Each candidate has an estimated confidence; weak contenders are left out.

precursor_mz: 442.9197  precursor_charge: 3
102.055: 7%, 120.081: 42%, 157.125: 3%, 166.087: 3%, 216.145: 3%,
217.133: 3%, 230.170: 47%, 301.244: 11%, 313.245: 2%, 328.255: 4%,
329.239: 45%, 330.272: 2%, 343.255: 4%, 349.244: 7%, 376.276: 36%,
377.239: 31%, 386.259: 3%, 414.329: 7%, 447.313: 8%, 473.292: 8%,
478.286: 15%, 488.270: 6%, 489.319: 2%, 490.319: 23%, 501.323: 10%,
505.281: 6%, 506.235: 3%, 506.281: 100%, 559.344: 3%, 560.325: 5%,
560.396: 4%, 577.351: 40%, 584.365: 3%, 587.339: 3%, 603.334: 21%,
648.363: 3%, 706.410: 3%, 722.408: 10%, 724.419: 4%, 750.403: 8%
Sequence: (+229.16)-FEPFSNK(+229.16) [99%]
PTMs: a TMT 6/10/11-plex tag on the N-terminus and a TMT 6/10/11-plex tag on K7
Formula: C57[13C]8H97N11[15N]2O16
Explained intensity: 76%
From protein: Calreticulin (Calr, P18418)
Location: 81-87
Organism: Rattus norvegicus
Measured neutral mass: 1325.737 Da
What each peak is: 506.281 [b(2)], 230.170 [cleaved tag], 120.081 [imm. F], 577.351 [y(3)], 376.276 [y(1)], 377.239 [b(1)], 490.319 [y(2)], 603.334 [b(3)], 478.286 [a(2)], 722.408 [a(4)], 473.292 [y(2)-NH3], 750.403 [b(4)], 349.244 [a(1)], 102.055 [imm. E], 488.270 [b(2)-H2O], 560.325 [y(3)-NH3], 724.419 [y(4)], 706.410 [y(4)-H2O], 559.344 [y(3)-H2O]

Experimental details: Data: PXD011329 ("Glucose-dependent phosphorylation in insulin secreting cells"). Biological source: Rattus norvegicus. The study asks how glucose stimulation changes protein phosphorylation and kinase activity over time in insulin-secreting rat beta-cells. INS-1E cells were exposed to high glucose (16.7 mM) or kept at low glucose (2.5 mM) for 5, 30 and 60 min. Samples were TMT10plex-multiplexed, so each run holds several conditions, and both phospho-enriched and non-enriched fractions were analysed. Sample details: strain: INS-1E; material: cell lysate; medium: Krebs-Ringer bicarbonate HEPES buffer; multiplexed conditions: high glucose 16.7 mM and low glucose 2.5 mM at 5, 30 and 60 min. Proteins were subjected to digestion with trypsin. Instrument = LTQ Orbitrap Elite.